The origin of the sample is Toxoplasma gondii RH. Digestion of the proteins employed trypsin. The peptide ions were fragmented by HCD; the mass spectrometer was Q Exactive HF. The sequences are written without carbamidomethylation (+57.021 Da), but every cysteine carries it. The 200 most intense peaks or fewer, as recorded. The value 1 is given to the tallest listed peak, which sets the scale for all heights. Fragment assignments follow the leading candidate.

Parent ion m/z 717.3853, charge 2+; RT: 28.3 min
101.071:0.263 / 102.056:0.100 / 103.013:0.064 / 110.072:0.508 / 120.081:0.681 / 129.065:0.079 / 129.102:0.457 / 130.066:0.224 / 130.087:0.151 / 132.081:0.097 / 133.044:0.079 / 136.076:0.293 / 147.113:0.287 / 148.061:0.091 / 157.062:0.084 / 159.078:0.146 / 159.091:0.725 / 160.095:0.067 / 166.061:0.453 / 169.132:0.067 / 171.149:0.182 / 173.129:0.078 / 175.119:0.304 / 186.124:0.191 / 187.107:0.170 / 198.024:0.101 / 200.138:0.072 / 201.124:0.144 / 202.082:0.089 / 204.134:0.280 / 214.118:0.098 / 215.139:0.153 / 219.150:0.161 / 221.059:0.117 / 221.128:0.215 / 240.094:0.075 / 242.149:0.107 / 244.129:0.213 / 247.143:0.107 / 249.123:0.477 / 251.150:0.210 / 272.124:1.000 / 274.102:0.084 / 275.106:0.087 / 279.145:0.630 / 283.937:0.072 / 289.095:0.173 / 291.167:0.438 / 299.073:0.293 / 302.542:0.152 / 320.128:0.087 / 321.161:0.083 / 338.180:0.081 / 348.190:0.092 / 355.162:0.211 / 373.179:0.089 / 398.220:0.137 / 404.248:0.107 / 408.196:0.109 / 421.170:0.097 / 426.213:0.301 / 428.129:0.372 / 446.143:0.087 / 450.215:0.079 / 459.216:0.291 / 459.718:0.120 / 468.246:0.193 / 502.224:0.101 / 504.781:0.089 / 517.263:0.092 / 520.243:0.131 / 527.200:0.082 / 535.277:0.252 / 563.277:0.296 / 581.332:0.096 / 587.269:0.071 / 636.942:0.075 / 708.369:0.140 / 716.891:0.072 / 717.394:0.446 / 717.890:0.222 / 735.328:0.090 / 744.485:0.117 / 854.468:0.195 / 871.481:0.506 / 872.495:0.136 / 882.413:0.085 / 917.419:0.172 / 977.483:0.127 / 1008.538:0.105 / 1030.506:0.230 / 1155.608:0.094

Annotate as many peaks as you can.
y1 +K (147.113), y2 +G (204.134), y3 +S (291.167), y4 +I (404.248), y8 (871.481), y9 +H (1008.538), y9++ (504.781), y10 +F (1155.608), b1 +(fo)-H (166.061), b2 +L (279.145), b3 +F (426.213), b4 +H (563.277), b7 +PEQ (917.419), b7++ (459.216), b8 +L (1030.506), y1-H2O (129.102), y1-NH3 (130.087), y2-H2O (186.124), y2-NH3 (187.107), y8-NH3 (854.468), b3-H2O (408.196), b7-H2O++ (450.215), a2 (251.150), a3 (398.220), a4 (535.277), p-H2O++ (708.369), internal PEQ (355.162), internal PEQL (468.246), internal PEQLI (581.332), Imm-Q (101.071), Imm-E (102.056), Imm-H (110.072), Imm-F (120.081), b7++ 13C (459.718)

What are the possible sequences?
(fo)-HLFHPEQLISGK
Probability correct: 0.90
Competing matches: n/a

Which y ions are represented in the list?
y1, y2, y3, y4, y8, y9 and y10.

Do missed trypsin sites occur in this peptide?
There are none.

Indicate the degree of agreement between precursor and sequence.
Calculated m/z: 717.3804; error: +6.8 ppm.